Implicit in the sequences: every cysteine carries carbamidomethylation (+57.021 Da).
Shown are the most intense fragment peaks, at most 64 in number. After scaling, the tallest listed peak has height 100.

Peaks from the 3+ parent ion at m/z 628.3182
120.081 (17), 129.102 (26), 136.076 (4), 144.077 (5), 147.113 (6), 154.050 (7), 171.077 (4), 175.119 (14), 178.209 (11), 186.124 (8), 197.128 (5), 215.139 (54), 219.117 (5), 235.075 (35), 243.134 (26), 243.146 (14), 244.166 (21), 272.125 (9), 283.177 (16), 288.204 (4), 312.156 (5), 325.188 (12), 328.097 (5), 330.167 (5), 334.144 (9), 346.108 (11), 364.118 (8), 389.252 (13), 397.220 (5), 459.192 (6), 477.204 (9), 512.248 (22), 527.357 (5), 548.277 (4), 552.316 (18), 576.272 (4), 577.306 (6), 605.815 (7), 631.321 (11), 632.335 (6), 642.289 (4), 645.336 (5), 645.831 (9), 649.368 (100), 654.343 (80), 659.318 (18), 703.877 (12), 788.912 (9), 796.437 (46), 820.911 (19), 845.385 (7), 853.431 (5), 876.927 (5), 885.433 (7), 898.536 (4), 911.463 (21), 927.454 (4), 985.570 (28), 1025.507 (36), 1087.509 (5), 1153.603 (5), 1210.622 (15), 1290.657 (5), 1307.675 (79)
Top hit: LESM(+15.99)VPGKNDFPYTIR - high
Mods: oxidation on M4 | Chemical formula: C84H131N21O26S | Calculated monoisotopic mass: 1881.9295 Da | Matched intensity: 83% | Observed mass: 1881.933 Da | Residues whose order the peaks leave open: none
Ions assigned:
* 120.081 = immonium F
* 136.076 = immonium Y
* 175.119 = y1
* 186.124 = y3-18^2+
* 197.128 = internal VP
* 215.139 = a2
* 235.075 = internal SM(+15.99)
* 243.134 = b2
* 243.146 = internal KN
* 283.177 = internal PGK
* 288.204 = y2
* 312.156 = b3-18
* 325.188 = y5^2+
* 330.167 = b3
* 334.144 = internal SM(+15.99)V
* 346.108 = internal ESM(+15.99)-18
* 364.118 = internal ESM(+15.99)
* 389.252 = y3
* 397.220 = internal PGKN
* 459.192 = b4-18
* 477.204 = b4
* 512.248 = internal PGKND
* 548.277 = a5
* 552.316 = y4
* 576.272 = b5
* 577.306 = y9^2+
* 605.815 = y10^2+
* 645.336 = y11-18^2+
* 645.831 = y11-17^2+
* 649.368 = y5
* 654.343 = y11^2+
* 659.318 = internal PGKNDF
* 703.877 = y12^2+
* 788.912 = y14-64^2+
* 796.437 = y6
* 820.911 = y14^2+
* 853.431 = y15-64^2+
* 876.927 = y15-17^2+
* 885.433 = y15^2+
* 911.463 = y7
* 1025.507 = y8
* 1087.509 = b10
* 1153.603 = y9
* 1210.622 = y10
* 1290.657 = y11-17
* 1307.675 = y11

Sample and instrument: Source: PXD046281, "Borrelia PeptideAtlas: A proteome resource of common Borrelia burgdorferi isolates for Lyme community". The sample originates from Borreliella burgdorferi. Recorded for this sample: run type: fraction series; strain: B31-5A4; extract: total proteome, high pH reversed-phase fractionation; fraction: fraction 7.